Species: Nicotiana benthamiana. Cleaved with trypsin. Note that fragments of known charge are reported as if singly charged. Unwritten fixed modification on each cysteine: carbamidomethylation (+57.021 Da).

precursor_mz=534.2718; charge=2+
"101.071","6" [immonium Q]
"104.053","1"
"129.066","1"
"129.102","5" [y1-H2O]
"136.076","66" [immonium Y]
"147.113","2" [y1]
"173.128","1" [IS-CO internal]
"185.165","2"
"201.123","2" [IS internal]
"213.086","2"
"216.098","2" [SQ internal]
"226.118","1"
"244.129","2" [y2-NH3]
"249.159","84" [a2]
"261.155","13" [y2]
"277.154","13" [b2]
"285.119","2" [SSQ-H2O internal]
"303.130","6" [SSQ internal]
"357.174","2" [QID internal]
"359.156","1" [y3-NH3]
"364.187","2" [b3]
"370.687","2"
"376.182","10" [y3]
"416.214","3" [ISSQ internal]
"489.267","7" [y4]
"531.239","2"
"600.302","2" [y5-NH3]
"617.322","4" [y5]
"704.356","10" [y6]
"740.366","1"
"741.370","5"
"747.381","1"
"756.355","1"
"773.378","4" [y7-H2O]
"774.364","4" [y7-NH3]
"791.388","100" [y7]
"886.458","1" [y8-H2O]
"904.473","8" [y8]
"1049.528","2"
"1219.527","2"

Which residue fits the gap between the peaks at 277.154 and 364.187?
Spacing 87.033 -> serine (S), residue mass 87.032.

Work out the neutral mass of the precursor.
Take the m/z, subtract 1.00728, multiply what remains by 2, and you get 1066.529 Da.

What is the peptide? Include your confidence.
#1 YISSQIDNK, probability 99%

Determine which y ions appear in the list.
y1, y2, y3, y4, y5, y6, y7 and y8.

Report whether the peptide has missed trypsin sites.
No site was missed.

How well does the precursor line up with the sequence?
We calculate m/z 534.2720, so the error is -0.4 ppm.

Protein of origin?
RNA helicase (LOC104235264, A0A1U7XK12, Nicotiana sylvestris), residues 1510 to 1518; the same sequence is also encoded elsewhere (other genes: 2).